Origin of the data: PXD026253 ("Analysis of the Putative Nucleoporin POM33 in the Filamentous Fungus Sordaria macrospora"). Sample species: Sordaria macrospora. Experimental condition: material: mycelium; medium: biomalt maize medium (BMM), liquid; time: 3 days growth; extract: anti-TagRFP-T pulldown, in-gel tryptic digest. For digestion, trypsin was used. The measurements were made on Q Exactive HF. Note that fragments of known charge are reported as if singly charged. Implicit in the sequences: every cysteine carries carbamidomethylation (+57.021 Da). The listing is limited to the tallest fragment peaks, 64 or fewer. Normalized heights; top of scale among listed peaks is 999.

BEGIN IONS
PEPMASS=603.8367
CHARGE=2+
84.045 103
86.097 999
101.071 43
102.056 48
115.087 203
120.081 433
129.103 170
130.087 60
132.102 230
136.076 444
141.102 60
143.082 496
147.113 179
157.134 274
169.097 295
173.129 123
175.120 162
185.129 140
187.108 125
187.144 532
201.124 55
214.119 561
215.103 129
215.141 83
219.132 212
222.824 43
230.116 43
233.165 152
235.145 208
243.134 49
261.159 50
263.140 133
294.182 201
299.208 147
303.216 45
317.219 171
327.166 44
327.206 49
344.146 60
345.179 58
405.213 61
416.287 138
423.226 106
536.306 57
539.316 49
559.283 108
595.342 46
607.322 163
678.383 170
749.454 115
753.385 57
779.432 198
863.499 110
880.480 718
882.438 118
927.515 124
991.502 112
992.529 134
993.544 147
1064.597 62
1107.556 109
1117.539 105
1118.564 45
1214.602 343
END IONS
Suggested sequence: AAAITTAALEFK
Probability: 90%
Mods: none
Molecular formula: C55H91N13O17
Theoretical neutral mass: 1205.6656 Da
Cleavages seen: 9 of 11
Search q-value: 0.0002
Protein match: Carnitine O-acetyltransferase, mitochondrial (SMACR_01845, A0A8S9A5W8)
Measured neutral mass: 1205.659 Da
Assigned peaks: Imm-E-H2O = 84.045 | Imm-L/I = 86.097 | Imm-E = 102.056 | a2 = 115.087 | Imm-F = 120.081 | y1-H2O = 129.103 | y1-NH3 = 130.087 | b2 = 143.082 | y1 = 147.113 | internal AI-CO = 157.134 | internal AI = 185.129 | internal IT-CO = 187.144 | b3 = 214.119 | internal IT = 215.141 | internal LE = 243.134 | y2 = 294.182 | a4 = 299.208 | b4 = 327.206 | internal TTAA = 345.179 | y3-H2O = 405.213 | y3 = 423.226 | y4 = 536.306 | y6 = 678.383 | y7 = 779.432 | y8 = 880.480 | y10 = 1064.597